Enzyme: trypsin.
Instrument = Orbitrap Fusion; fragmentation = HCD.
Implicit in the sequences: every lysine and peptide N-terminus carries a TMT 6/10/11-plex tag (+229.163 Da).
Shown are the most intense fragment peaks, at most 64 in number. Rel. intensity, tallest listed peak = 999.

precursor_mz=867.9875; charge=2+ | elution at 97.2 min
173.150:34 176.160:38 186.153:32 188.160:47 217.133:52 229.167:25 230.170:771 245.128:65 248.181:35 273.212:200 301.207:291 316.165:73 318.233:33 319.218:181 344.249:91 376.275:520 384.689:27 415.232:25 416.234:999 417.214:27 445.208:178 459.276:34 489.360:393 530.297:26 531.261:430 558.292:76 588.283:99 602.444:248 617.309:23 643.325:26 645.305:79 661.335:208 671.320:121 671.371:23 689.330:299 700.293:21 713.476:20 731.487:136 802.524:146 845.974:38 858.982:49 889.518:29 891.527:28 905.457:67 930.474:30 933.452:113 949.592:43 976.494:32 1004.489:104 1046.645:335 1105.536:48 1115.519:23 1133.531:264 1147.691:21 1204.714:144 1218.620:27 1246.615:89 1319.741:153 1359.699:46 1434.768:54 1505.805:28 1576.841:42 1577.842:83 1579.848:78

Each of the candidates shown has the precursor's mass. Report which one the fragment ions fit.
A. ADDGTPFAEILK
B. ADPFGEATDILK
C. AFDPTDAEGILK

Option A, ADDGTPFAEILK.

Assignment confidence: secure, 99%
Annotation: 217.133 internal-PF-CO, 230.170 intact tag, 245.128 internal-PF, 273.212 a1, 301.207 b1, 316.165 internal-PFA, 376.275 y1, 416.234 b2, 417.214 internal-TPFA, 445.208 internal-PFAE, 489.360 y2, 531.261 b3, 558.292 internal-PFAEI, 588.283 b4, 602.444 y3, 661.335 a5, 671.320 b5-H2O, 671.371 internal-PFAEIL, 689.330 b5, 713.476 y4-H2O, 731.487 y4, 802.524 y5, 858.982 precursor-H2O++, 905.457 a7, 933.452 b7, 949.592 y6, 976.494 a8, 1004.489 b8, 1046.645 y7, 1105.536 a9, 1115.519 b9-H2O, 1133.531 b9, 1147.691 y8, 1204.714 y9, 1218.620 a10, 1246.615 b10, 1319.741 y10, 1359.699 b11, 1434.768 y11